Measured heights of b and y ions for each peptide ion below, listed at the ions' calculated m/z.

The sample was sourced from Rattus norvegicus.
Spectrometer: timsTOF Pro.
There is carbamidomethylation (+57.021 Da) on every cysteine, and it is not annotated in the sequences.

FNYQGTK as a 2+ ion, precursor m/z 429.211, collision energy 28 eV
BEGIN PEAKS
248.160 ... 0.549 <y2>
262.119 ... 0.369 <b2>
305.182 ... 0.131 <y3>
433.241 ... 0.351 <y4>
596.304 ... 1.000 <y5>
710.347 ... 0.689 <y6>
711.310 ... 0.266 <b6>
END PEAKS

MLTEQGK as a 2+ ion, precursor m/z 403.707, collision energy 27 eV
BEGIN PEAKS
332.193 ... 0.444 <y3>
461.235 ... 0.430 <y4>
562.283 ... 1.000 <y5>
660.302 ... 0.203 <b6>
675.367 ... 0.386 <y6>
END PEAKS

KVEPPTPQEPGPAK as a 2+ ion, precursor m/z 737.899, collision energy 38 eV
BEGIN PEAKS
228.171 ... 0.469 <b2>
315.203 ... 0.415 <y3>
357.213 ... 1.000 <b3>
454.266 ... 0.485 <b4>
469.277 ... 0.969 <y5>
551.319 ... 0.508 <b5>
598.320 ... 0.938 <y6>
652.366 ... 0.485 <b6>
823.431 ... 0.408 <y8>
924.479 ... 0.508 <y9>
1006.520 ... 0.492 <b9>
1021.531 ... 0.269 <y10>
1118.584 ... 0.338 <y11>
1247.627 ... 0.500 <y12>
END PEAKS

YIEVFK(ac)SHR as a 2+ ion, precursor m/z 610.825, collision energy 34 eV
BEGIN PEAKS
277.155 ... 0.247 <b2>
312.178 ... 0.071 <y2>
399.210 ... 0.260 <y3>
406.197 ... 0.266 <b3>
505.266 ... 0.187 <b4>
569.315 ... 0.233 <y4>
652.334 ... 0.055 <b5>
716.384 ... 1.000 <y5>
815.452 ... 0.591 <y6>
822.440 ... 0.083 <b6>
909.472 ... 0.013 <b7>
944.495 ... 0.794 <y7>
1046.531 ... 0.074 <b8>
1057.579 ... 0.072 <y8>
END PEAKS

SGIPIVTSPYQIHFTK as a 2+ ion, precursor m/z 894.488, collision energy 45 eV
BEGIN PEAKS
248.160 ... 0.320 <y2>
258.145 ... 0.303 <b3>
355.198 ... 0.293 <b4>
395.229 ... 0.478 <y3>
468.282 ... 0.094 <b5>
532.288 ... 0.680 <y4>
567.350 ... 1.000 <b6>
645.372 ... 0.121 <y5>
668.398 ... 0.778 <b7>
755.430 ... 0.226 <b8>
773.430 ... 0.168 <y6>
852.483 ... 0.104 <b9>
936.494 ... 0.104 <y7>
1015.546 ... 0.030 <b10>
1033.547 ... 0.660 <y8>
1120.579 ... 0.465 <y9>
1143.604 ... 0.252 <b11>
1221.626 ... 0.468 <y10>
1256.688 ... 0.145 <b12>
1320.695 ... 0.030 <y11>
1393.747 ... 0.111 <b13>
1433.779 ... 0.104 <y12>
1530.832 ... 0.071 <y13>
END PEAKS

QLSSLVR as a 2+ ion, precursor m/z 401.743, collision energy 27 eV
BEGIN PEAKS
274.187 ... 0.443 <y2>
387.271 ... 0.648 <y3>
416.214 ... 0.476 <b4>
474.303 ... 0.681 <y4>
561.336 ... 1.000 <y5>
674.420 ... 0.508 <y6>
END PEAKS